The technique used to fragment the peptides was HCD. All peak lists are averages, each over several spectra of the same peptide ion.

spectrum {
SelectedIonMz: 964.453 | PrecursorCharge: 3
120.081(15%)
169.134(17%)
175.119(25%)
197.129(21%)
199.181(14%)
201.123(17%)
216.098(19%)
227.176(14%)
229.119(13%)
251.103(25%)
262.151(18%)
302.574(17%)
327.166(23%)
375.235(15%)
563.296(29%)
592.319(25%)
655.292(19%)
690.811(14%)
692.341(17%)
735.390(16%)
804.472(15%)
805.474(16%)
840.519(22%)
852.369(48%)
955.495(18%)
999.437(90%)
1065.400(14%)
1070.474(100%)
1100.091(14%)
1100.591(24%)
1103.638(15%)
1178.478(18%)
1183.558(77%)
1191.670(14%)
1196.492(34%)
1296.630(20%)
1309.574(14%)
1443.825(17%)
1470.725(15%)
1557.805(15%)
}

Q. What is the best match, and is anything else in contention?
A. EGEGYTTDETLLASQLLAFC[+57.0215]EGMLSR [strong]; or EGEGYTTDETLLASQILAFC[+57.0215]EGMLSR [very weak]

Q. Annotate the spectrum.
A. [(120.081, "imm. F"), (175.119, "y1"), (199.181, "int. LL-CO"), (201.123, "int. LS"), (216.098, "int. SQ"), (227.176, "int. LL"), (262.151, "y2"), (375.235, "y3"), (563.296, "y5"), (692.341, "y6"), (852.369, "y7"), (955.495, "y17^2"), (999.437, "y8"), (1065.400, "b10-H2O"), (1070.474, "y9"), (1178.478, "b11-H2O"), (1183.558, "y10"), (1196.492, "b11"), (1296.630, "y11"), (1309.574, "b12")]

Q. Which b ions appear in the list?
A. b11 and b12.

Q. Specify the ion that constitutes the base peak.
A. m/z 1070.474: y9, the last 9 residues (AFCEGMLSR), charge 1+.

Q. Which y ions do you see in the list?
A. y1, y2, y3, y5, y6, y7, y8, y9, y10, y11 and y17.